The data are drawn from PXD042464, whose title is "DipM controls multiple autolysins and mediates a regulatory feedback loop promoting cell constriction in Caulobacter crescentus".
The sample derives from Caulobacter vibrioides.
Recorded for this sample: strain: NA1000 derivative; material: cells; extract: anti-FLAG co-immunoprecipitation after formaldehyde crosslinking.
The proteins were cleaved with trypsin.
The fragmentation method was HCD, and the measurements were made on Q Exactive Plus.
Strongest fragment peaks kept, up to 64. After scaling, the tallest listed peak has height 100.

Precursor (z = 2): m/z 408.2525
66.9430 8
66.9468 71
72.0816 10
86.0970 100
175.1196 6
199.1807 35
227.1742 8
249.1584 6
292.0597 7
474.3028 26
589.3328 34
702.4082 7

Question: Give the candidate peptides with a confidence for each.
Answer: LLDLSVR - probable; or ILDLSVR - outside chance

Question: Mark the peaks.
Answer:
72.0816,V immonium
86.0970,L/I immonium
175.1196,y1
199.1807,a2
227.1742,b2
474.3028,y4
589.3328,y5
702.4082,y6

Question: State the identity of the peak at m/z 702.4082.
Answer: You are looking at y6 at m/z 702.4082, which corresponds to the last 6 residues (LDLSVR), charge 1+.

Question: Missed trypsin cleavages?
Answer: It has none.

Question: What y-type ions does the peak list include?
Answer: y1, y4, y5 and y6.